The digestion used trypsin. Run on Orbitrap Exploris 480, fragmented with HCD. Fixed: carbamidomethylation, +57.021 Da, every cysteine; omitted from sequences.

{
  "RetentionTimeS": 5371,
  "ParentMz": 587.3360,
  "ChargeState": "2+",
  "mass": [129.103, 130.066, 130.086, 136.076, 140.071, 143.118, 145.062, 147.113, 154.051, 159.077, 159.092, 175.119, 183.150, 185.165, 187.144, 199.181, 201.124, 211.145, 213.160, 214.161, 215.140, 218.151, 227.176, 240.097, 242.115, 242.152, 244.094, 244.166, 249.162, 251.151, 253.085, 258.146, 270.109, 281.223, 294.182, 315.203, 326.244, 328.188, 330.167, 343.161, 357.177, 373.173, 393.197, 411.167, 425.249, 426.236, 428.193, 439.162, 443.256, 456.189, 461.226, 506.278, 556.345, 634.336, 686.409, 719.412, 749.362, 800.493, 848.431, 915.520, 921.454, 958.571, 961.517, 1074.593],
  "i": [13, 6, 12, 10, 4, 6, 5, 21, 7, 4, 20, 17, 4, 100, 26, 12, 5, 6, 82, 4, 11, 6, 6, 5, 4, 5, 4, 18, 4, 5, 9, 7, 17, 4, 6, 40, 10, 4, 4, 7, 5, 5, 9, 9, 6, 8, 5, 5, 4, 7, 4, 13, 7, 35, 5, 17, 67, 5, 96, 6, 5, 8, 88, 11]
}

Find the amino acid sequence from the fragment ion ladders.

Precursor m/z 587.3360 at 2+ works out to 1172.657 Da neutral mass.

y ions read from the C-terminal end; the starting point is water plus a proton (19.018):
y1 175.119: +156.101 = R
y3 393.197: +218.078 = a gap that could be A + M(+15.99), or M + S
y4 506.278: +113.081 = L/I
y5 634.336: +128.058 = Q
y6 749.362: +115.026 = D
y7 848.431: +99.069 = V
y8 961.517: +113.086 = L/I
y9 1074.593: +113.076 = L/I
From the last y ion to the whole peptide (MH+): 99.07 = V

b series, N-terminal end first, starting from the mass of a proton (1.007):
b2 213.160: +212.153 = a gap that could be L/I + V
b3 326.244: +113.084 = L/I

These steps get as far as VLLVDQL[218.078]R, leaving the gaps open. L is written for L/I.

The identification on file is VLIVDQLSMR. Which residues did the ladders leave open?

218.078 Da is SM, whose residues add up to 218.073.
Its calculated mass is 1172.659 Da, and the precursor gives 1172.657.

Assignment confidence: 0.99
Peak assignments: 185.17 is a2+ | 848.43 is y7+ | 961.52 is y8+ | 213.16 is b2+ | 749.36 is y6+ | 634.34 is y5+ | 175.12 is y1+ | 506.28 is y4+ | 199.18 is int. LI-CO | 1074.59 is y9+ | 326.24 is b3+ | 393.20 is y3+ | 343.16 is int. VDQ | 227.18 is int. LI | 357.18 is int. DQL | 201.12 is int. LS | 242.15 is int. QL | 244.09 is int. DQ | 328.19 is int. IVD